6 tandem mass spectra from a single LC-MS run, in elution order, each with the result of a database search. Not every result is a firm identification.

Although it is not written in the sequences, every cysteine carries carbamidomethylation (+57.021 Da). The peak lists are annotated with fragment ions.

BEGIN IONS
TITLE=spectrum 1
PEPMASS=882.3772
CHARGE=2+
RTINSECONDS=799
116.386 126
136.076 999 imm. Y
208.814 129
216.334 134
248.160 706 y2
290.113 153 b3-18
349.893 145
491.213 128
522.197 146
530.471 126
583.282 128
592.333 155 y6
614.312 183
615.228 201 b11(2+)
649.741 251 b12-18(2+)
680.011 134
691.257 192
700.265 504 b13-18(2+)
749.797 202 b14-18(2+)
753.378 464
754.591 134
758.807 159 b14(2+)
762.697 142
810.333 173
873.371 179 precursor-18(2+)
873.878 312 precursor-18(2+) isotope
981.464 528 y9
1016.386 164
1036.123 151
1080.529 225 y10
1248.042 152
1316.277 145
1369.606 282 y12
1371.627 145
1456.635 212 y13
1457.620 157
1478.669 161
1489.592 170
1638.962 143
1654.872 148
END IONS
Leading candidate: GSYSCEVTHEGSTVTK with a sodium ion in place of a proton (+21.982 Da) (unlocalised) (prob. 0.40); else something unlisted (prob. 0.60)

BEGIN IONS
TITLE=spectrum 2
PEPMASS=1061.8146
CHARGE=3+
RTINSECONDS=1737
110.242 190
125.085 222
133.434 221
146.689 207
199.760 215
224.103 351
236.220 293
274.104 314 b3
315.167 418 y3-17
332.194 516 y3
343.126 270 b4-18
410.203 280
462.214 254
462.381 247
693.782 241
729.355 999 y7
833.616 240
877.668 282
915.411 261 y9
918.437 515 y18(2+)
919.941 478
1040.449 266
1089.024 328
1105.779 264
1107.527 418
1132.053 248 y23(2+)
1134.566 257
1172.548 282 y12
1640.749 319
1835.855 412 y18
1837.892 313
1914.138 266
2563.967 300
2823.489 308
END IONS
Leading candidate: SEGSSCALESPGSVPVGICHGSLGEPQGN[+0.9840]QGK (prob. 0.60); else something unlisted (prob. 0.40)

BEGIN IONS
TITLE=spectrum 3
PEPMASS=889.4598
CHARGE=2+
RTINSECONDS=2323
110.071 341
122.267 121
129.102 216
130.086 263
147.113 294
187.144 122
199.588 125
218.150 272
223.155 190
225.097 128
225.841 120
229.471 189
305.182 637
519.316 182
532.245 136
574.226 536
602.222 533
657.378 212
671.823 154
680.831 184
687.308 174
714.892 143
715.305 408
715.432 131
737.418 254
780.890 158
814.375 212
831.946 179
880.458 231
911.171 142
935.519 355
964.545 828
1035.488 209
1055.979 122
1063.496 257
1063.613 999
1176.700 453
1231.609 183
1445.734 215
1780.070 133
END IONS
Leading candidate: no confident match

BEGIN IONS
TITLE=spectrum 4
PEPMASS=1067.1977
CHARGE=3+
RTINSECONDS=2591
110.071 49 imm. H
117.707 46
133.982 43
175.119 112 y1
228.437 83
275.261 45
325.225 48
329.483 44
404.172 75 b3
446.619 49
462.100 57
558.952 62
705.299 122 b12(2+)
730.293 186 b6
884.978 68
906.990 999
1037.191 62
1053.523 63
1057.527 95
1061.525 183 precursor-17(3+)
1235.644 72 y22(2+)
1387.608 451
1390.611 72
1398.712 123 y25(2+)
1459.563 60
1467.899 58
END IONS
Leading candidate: SCRPNDVACVLDPVHTISHTVVSLPTFR with a sodium ion in place of a proton (+21.982 Da); the site is not settled (prob. 0.40); else something unlisted (prob. 0.60)

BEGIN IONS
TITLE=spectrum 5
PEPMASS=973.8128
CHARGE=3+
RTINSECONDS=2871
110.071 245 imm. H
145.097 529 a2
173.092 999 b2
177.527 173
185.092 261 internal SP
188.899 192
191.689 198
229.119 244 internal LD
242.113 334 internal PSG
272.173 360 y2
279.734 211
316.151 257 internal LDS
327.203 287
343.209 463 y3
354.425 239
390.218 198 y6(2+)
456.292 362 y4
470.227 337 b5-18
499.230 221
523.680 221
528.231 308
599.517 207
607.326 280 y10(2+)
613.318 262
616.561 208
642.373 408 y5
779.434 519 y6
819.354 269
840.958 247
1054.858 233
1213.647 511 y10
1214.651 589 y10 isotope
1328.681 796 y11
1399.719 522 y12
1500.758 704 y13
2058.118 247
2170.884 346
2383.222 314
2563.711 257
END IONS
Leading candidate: TALDSPSGIDFSDITAN[+0.9840]SFTVHWIAPR (prob. 0.90)
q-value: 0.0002
Residues whose order the peaks leave open: T1-A2, L3-I14, S18-V21, P26-R27

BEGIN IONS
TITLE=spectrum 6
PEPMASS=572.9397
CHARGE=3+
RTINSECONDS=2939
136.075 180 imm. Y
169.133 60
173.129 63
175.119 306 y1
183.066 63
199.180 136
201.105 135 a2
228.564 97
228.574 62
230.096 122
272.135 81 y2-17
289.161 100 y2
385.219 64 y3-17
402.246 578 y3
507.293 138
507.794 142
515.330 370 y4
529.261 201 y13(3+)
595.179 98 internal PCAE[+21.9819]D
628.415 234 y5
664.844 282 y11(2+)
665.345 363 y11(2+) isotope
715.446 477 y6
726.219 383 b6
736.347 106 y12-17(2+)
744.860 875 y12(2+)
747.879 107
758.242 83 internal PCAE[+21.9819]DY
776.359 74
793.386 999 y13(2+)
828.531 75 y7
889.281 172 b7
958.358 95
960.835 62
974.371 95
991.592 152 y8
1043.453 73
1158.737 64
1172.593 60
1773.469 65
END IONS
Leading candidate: MPCAEDYLSLILNR and a sodium ion in place of a proton (+21.982 Da), position not fixed by the fragments (prob. 0.90)

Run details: The protease used was trypsin. For these measurements the instrument was Q Exactive.